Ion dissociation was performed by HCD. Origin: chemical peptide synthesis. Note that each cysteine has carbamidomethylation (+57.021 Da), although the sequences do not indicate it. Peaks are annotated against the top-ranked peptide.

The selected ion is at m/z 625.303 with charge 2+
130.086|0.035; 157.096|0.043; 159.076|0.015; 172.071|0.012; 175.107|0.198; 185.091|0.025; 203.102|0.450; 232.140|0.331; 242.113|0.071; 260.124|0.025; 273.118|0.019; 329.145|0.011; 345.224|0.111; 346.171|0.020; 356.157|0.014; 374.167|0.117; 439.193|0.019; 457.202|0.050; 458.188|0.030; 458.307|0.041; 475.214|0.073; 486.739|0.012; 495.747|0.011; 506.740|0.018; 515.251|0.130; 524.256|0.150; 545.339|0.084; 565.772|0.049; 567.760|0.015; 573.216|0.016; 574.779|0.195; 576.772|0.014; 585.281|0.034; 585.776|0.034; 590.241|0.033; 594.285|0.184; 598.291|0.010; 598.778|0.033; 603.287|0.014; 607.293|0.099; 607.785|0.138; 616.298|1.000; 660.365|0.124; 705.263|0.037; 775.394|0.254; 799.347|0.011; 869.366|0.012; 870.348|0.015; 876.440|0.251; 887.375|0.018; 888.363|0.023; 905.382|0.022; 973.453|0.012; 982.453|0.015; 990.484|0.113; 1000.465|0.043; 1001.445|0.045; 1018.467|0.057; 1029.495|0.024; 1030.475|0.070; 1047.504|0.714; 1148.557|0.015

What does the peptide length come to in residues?
Residues: 12.

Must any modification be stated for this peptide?
No, nothing to report.

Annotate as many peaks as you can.
159.076 (int(TG)); 172.071 (int(GN)); 175.107 (a2); 185.091 (b2-H2O); 203.102 (b2); 232.140 (y2); 242.113 (b3-H2O); 260.124 (b3); 273.118 (int(TGN)); 345.224 (y3); 346.171 (a4); 356.157 (b4-H2O); 374.167 (b4); 457.202 (b5-H2O); 458.188 (b5-NH3); 458.307 (y4); 475.214 (b5); 486.739 (y9-H2O^2+); 495.747 (y9^2+); 515.251 (y10-H2O^2+); 524.256 (y10^2+); 545.339 (y5); 565.772 (y11-H2O^2+); 573.216 (b6-NH3); 574.779 (y11^2+); 590.241 (b6); 616.298 (parent-H2O^2+); 660.365 (y6); 705.263 (b7); 775.394 (y7); 876.440 (y8); 887.375 (b9-H2O); 888.363 (b9-NH3); 905.382 (b9); 973.453 (y9-NH3); 990.484 (y9); 1000.465 (b10-H2O); 1001.445 (b10-NH3); 1018.467 (b10); 1029.495 (y10-H2O); 1030.475 (y10-NH3); 1047.504 (y10); 1148.557 (y11)

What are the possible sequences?
TTGNTDDSLIGR [99%]